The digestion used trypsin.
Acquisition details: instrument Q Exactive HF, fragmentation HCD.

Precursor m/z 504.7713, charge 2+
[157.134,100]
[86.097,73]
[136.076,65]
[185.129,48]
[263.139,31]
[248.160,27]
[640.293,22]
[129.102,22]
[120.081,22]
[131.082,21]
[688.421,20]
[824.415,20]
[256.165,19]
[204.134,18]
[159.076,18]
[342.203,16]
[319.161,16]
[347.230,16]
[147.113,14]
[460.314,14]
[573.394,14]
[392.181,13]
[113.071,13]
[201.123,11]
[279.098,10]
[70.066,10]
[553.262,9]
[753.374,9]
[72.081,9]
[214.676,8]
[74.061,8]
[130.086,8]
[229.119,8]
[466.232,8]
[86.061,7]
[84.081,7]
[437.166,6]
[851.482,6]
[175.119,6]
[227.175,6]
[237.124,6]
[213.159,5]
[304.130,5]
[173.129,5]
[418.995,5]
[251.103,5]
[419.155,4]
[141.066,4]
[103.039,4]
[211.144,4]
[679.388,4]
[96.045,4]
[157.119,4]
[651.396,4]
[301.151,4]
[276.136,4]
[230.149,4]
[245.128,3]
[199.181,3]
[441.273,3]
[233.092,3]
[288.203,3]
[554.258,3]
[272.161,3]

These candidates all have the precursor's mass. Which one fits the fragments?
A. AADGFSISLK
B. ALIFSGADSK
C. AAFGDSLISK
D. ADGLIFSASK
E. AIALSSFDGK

Result: E, AIALSSFDGK. Counting the matched b and y ions gives 3 for A, 3 for B, 3 for C, 1 for D and 10 for E.

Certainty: very strong
Peaks accounted for: 84.081 (Imm-K-NH3), 86.097 (Imm-L/I), 120.081 (Imm-F), 129.102 (y1-H2O), 130.086 (y1-NH3), 147.113 (y1), 157.134 (a2), 173.129 (internal LS-CO), 185.129 (b2), 201.123 (internal LS), 204.134 (y2), 256.165 (b3), 272.161 (internal ALS), 301.151 (y3-H2O), 319.161 (y3), 437.166 (internal SSFD), 466.232 (y4), 553.262 (y5), 640.293 (y6), 753.374 (y7), 824.415 (y8)